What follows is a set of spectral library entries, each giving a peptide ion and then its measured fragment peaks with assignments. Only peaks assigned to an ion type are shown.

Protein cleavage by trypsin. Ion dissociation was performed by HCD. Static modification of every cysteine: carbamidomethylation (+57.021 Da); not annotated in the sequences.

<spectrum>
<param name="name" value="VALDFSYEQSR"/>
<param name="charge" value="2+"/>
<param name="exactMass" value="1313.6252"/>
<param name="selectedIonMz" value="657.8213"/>
<mz>769.35 1031.45 171.11 916.42 143.12 120.08 682.32 1144.52 175.12 300.15 235.11 229.12 157.13 519.25 390.21 262.15 201.12 185.13 158.09</mz>
<RelativeIntensity>1.00 0.98 0.94 0.84 0.67 0.55 0.45 0.35 0.31 0.30 0.26 0.25 0.23 0.22 0.12 0.10 0.09 0.09 0.07</RelativeIntensity>
<annotation>"y_6" "y_8" "b_2" "y_7" "a_2" "F immonium" "y_5" "y_9" "y_1" "internal-ALD" "internal-FS" "internal-LD" "internal-AL-CO" "y_4" "y_3" "y_2" "internal-LD-CO" "internal-AL" "y_1-NH3"</annotation>
</spectrum>
Match confidence: 0.99

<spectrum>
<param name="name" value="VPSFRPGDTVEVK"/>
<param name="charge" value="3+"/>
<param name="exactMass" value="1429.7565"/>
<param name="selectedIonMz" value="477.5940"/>
<mz>246.18 147.11 129.10 130.09 957.48 617.82 197.13 169.13 575.34 102.06 391.21 120.08 157.10 185.09 357.21 201.12 375.23</mz>
<RelativeIntensity>1.00 0.98 0.79 0.68 0.23 0.22 0.20 0.13 0.12 0.10 0.09 0.08 0.08 0.08 0.07 0.07 0.07</RelativeIntensity>
<annotation>"y_2" "y_1" "y_1-H2O" "y_1-NH3" "b_9" "y_11++" "b_2" "a_2" "y_5" "E immonium" "internal-SFR" "F immonium" "internal-PS-CO" "internal-PS" "y_3-H2O" "internal-TV" "y_3"</annotation>
</spectrum>
Match confidence: 0.99